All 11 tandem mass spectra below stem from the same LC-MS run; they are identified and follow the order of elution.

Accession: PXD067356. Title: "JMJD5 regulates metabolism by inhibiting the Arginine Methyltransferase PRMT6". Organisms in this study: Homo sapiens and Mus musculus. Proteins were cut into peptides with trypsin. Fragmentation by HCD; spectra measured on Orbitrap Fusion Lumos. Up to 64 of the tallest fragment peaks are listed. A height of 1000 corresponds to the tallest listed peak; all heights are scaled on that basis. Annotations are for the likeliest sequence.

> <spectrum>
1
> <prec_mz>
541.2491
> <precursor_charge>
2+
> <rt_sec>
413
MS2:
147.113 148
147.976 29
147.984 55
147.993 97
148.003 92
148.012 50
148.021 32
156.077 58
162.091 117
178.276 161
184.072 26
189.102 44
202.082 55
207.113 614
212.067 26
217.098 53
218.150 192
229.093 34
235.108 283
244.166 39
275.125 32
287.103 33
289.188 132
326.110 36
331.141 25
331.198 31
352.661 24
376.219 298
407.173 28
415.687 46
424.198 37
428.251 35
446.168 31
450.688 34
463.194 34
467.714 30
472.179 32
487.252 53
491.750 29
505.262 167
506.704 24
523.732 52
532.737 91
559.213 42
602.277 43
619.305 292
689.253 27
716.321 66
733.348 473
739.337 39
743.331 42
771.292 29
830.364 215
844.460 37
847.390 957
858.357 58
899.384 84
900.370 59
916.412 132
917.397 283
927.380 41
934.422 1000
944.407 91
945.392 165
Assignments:
- 147.113: y1
- 184.072: internal-SN-H2O
- 202.082: internal-SN
- 207.113: a2
- 217.098: b2-H2O
- 218.150: y2
- 229.093: internal-NN
- 235.108: b2
- 289.188: y3
- 331.141: b3-H2O
- 376.219: y4
- 415.687: y8-NH3^2
- 424.198: y8^2
- 446.168: b4-NH3
- 463.194: b4
- 467.714: y9^2
- 472.179: internal-NNNE
- 487.252: y5-H2O
- 505.262: y5
- 532.737: p-NH3^2
- 602.277: y6-NH3
- 619.305: y6
- 689.253: b6-NH3
- 716.321: y7-NH3
- 733.348: y7
- 830.364: y8-NH3
- 847.390: y8
- 916.412: y9-H2O
- 917.397: y9-NH3
- 934.422: y9
Rank 1: FSNNNESAAK (firm)
Bond coverage: 9 of 9
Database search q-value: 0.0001

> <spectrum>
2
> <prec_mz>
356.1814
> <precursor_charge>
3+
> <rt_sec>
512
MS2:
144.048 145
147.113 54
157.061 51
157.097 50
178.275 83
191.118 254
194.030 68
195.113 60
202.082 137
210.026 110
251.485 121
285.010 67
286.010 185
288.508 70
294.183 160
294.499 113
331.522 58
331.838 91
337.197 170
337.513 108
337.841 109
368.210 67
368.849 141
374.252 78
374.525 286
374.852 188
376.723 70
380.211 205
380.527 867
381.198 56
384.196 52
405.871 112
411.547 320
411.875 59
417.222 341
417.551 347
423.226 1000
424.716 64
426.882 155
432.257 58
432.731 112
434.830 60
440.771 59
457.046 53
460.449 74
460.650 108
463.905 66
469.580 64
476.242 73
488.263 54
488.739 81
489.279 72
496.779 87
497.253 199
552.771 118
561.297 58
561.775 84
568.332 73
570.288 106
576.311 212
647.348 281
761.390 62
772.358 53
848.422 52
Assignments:
- 147.113: y1
- 191.118: a2
- 374.252: y3
- 381.198: y7^2
- 424.716: y8^2
- 489.279: y4
- 576.311: y5
- 647.348: y6
- 761.390: y7
- 848.422: y8
Rank 1: AFSNASDRAK (good)
Bond coverage: 7 of 9
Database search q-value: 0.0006

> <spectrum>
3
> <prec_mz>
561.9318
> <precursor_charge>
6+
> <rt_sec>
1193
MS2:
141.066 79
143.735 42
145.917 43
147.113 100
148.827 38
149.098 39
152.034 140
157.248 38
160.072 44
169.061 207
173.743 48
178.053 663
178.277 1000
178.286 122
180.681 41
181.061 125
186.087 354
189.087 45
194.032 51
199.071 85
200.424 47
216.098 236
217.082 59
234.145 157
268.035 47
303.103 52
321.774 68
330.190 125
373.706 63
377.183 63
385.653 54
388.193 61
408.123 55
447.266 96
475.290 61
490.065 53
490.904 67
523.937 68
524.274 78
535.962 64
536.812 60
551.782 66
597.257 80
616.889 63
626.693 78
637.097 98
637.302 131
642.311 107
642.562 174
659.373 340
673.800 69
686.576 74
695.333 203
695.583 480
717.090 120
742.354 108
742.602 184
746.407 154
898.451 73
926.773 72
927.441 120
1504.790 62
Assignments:
- 147.113: y1
- 169.061: b2-NH3
- 186.087: b2
- 234.145: y2
- 330.190: y6^2
- 373.706: y7^2
- 475.290: y4
- 523.937: y14^3
- 524.274: y14^3+i
- 659.373: y6
- 746.407: y7
- 898.451: y16^2
- 926.773: y25^3
Rank 1: GQSQTSPDHRSDTSSPEVRQSHSESPSLQSK (good)
Bond coverage: 9 of 30
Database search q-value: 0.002

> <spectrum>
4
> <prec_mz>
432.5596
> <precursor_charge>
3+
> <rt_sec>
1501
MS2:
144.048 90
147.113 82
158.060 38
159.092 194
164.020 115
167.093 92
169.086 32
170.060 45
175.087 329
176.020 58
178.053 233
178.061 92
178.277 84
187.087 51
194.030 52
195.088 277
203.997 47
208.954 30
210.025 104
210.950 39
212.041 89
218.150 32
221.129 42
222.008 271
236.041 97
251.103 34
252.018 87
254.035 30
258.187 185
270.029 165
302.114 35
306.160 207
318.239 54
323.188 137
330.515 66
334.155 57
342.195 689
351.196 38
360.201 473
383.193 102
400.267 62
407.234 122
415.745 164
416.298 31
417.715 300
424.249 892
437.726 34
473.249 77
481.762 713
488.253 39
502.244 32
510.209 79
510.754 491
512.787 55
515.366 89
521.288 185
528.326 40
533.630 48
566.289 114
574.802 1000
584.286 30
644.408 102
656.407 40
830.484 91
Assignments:
- 147.113: y1
- 159.092: W immonium
- 306.160: a2
- 334.155: b2
- 400.267: y3
- 424.249: y6^2
- 473.249: y7-NH3^2
- 481.762: y7^2
- 528.326: y4
- 566.289: y8-NH3^2
- 574.802: y8^2
Rank 1: FWDYRQPRK (firm)
Bond coverage: 6 of 8
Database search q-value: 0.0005

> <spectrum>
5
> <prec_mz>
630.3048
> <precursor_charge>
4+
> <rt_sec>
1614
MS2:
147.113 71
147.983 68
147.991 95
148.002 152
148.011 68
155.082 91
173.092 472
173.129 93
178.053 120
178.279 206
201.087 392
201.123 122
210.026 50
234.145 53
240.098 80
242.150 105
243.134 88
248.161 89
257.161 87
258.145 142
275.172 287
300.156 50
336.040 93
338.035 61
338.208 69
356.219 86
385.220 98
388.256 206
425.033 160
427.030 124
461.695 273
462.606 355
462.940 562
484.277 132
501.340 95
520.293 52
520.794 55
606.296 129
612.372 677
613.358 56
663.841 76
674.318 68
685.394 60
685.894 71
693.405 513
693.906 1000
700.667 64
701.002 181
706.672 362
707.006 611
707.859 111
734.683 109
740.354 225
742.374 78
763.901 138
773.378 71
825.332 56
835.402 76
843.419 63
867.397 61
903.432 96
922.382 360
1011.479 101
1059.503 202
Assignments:
- 147.113: y1
- 173.092: a2
- 201.087: b2
- 248.161: y2
- 300.156: b3
- 385.220: y3
- 674.318: y17^3
- 706.672: y18^3
- 707.006: y18^3+i
- 740.354: y19^3
- 742.374: y6
- 773.378: y20^3
- 843.419: y7
- 903.432: y15^2
- 1059.503: y18^2
Rank 1: AEVTPSQHGNRTFSYTLEDHTK (good)
Bond coverage: 10 of 21
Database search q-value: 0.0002

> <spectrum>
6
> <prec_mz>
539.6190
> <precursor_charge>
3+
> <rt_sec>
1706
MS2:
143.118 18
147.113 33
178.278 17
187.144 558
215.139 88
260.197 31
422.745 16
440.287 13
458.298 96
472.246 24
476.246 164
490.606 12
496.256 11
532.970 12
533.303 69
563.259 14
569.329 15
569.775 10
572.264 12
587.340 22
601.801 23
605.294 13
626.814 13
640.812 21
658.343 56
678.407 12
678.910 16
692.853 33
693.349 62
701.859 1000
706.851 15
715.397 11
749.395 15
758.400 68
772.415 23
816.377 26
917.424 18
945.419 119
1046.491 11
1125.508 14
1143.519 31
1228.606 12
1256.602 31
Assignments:
- 147.113: y1
- 187.144: a2
- 215.139: b2
- 260.197: y2
- 440.287: y4-H2O
- 458.298: y4
- 569.329: y5-H2O
- 587.340: y5
- 601.801: y10^2
- 658.343: y11^2
- 692.853: y12-H2O^2
- 693.349: y12-NH3^2
- 701.859: y12^2
- 715.397: y6
- 749.395: y13-H2O^2
- 758.400: y13^2
- 772.415: y7
- 1046.491: y9
- 1228.606: a11
- 1256.602: b11
Rank 1: TLSLRNC(+57.02)GQEPTLK (firm)
Bond coverage: 12 of 13
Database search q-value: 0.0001

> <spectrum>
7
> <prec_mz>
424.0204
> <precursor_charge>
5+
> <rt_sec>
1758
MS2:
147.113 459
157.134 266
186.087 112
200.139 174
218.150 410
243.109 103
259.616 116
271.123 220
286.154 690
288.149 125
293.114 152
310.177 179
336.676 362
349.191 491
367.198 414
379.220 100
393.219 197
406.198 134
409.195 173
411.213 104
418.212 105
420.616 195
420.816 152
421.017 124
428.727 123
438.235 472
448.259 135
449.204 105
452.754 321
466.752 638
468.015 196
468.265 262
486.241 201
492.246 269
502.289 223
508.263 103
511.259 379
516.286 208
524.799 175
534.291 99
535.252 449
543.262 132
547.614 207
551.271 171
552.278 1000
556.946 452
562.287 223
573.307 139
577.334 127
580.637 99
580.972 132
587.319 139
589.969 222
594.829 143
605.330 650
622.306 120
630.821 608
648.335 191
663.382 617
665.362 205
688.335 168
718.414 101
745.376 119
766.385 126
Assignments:
- 147.113: y1
- 200.139: y2-H2O
- 218.150: y2
- 271.123: b2-NH3
- 286.154: y7^3
- 288.149: b2
- 336.676: b5^2
- 349.191: y3
- 393.219: b6^2
- 409.195: internal-DRH
- 420.616: p-NH3^5
- 420.816: p-NH3^5+i
- 421.017: p-NH3^5+2i
- 428.727: y7^2
- 448.259: y4
- 466.752: b7^2
- 486.241: y8^2
- 508.263: internal-DRHV
- 511.259: b12^3
- 516.286: b8^2
- 543.262: y9^2
- 556.946: b13^3
- 573.307: b9^2
- 589.969: b14^3
- 622.306: b10-NH3^2
- 630.821: b10^2
- 688.335: b11^2
- 766.385: b12^2
Rank 1: MRPMRIFVNDDRHVMAK (firm)
Bond coverage: 13 of 16
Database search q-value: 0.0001

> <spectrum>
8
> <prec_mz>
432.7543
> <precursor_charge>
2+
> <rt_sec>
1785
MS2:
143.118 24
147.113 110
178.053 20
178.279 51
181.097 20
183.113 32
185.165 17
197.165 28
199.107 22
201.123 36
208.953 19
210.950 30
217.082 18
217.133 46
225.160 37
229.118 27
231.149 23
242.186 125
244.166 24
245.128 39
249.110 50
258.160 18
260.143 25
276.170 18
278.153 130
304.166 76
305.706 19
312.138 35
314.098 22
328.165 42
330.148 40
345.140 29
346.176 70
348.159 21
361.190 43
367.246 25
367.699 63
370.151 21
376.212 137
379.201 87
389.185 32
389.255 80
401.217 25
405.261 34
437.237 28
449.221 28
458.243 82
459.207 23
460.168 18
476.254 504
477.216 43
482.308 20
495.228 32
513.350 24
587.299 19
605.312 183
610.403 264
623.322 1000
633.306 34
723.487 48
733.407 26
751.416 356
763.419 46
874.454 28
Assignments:
- 147.113: y1
- 181.097: internal-PT-H2O
- 199.107: internal-PT
- 217.133: internal-FP-CO
- 225.160: b2-NH3
- 242.186: b2
- 245.128: internal-FP
- 260.143: y2-H2O
- 276.170: internal-KF
- 278.153: y2
- 312.138: internal-PTM-H2O
- 328.165: internal-FPT-H2O
- 330.148: internal-PTM
- 346.176: internal-FPT
- 361.190: y3-H2O
- 367.699: y6-NH3^2
- 376.212: y6^2
- 379.201: y3
- 389.255: b3
- 458.243: y4-H2O
- 476.254: y4
- 477.216: internal-FPTM
- 605.312: y5-H2O
- 623.322: y5
- 733.407: y6-H2O
- 751.416: y6
Rank 1: IKFPTMK (firm)
Bond coverage: 6 of 6
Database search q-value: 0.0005

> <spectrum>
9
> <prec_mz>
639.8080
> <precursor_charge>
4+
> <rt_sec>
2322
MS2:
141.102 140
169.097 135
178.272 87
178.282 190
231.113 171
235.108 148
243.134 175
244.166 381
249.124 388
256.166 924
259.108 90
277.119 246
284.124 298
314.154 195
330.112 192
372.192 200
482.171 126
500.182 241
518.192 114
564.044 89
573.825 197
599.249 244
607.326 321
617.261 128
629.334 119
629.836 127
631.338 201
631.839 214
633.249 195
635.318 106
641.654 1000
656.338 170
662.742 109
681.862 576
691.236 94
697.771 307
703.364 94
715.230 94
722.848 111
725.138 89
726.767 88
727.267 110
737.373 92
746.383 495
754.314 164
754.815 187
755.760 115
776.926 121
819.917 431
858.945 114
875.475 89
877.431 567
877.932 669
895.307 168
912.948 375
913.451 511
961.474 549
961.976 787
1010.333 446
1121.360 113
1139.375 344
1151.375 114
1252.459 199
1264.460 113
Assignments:
- 284.124: internal-PAD
- 330.112: b3-H2O
- 518.192: b5-H2O
- 573.825: y9^2
- 617.261: b6-H2O
- 631.338: y10^2
- 631.839: y10^2+i
- 681.862: y11^2
- 737.373: y12-H2O^2
- 746.383: y12^2
- 819.917: y13^2
- 877.431: y14^2
- 877.932: y14^2+i
- 912.948: y15^2
- 913.451: y15^2+i
- 961.474: y16^2
- 961.976: y16^2+i
Rank 1: ESMSTVPADFETDESVLMRRQK (good)
Bond coverage: 8 of 21
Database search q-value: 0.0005

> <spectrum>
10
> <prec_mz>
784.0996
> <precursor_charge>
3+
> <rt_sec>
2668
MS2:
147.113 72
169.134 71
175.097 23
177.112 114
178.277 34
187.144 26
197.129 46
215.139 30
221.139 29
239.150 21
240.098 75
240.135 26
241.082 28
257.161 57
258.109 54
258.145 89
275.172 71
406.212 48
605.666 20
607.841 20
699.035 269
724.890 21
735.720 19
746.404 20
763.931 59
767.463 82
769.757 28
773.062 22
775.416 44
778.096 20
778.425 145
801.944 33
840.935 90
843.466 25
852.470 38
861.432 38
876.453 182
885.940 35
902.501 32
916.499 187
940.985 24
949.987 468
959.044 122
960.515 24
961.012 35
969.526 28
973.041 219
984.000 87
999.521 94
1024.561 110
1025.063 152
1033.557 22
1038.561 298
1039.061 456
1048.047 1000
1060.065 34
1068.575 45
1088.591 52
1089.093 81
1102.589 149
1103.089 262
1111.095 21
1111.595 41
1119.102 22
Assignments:
- 147.113: y1
- 187.144: a2
- 197.129: b2-H2O
- 215.139: b2
- 257.161: y2-H2O
- 258.145: y2-NH3
- 275.172: y2
- 406.212: y3
- 607.841: b11^2
- 746.404: y19^3
- 778.096: p-H2O^3
- 778.425: p-NH3^3
- 801.944: b14^2
- 843.466: y7-H2O
- 852.470: b15^2
- 916.499: b16^2
- 960.515: y16-NH3^2
- 961.012: y16-NH3^2+i
- 973.041: b17^2
- 1038.561: b18^2
- 1039.061: b18^2+i
- 1060.065: y18-NH3^2
- 1068.575: y18^2
- 1102.589: b19^2
- 1103.089: b19^2+i
- 1119.102: y19^2
Rank 1: LTAQFVARNGRQFLTQLMQK (good)
Bond coverage: 9 of 19
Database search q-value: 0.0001

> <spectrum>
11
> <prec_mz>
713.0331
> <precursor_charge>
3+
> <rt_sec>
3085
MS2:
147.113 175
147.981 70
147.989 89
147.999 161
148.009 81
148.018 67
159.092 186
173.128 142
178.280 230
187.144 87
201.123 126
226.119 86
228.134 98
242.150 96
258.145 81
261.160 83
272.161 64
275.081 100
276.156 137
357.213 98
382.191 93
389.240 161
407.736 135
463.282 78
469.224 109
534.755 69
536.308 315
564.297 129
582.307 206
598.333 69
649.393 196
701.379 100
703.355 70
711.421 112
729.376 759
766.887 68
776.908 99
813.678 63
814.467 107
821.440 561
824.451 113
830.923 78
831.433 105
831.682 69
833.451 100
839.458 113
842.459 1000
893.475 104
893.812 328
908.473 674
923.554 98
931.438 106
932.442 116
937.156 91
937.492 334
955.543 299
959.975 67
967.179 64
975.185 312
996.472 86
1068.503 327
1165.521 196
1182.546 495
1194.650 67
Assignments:
- 147.113: y1
- 173.128: internal-SL-CO
- 201.123: internal-SL
- 228.134: internal-IN
- 258.145: y2-H2O
- 261.160: internal-LF
- 275.081: internal-NC(+57.02)
- 276.156: y2
- 382.191: b3
- 389.240: y3
- 469.224: b4
- 534.755: y9^2
- 536.308: y4
- 564.297: b5-H2O
- 582.307: b5
- 649.393: y5
- 701.379: a6
- 729.376: b6
- 814.467: a7
- 821.440: y7
- 824.451: b7-H2O
- 842.459: b7
- 908.473: y8
- 955.543: b8
- 1068.503: y9
- 1165.521: y10-NH3
- 1182.546: y10
Rank 1: MIHSLFLINC(+57.02)SGDIFLEK (firm)
Bond coverage: 14 of 17
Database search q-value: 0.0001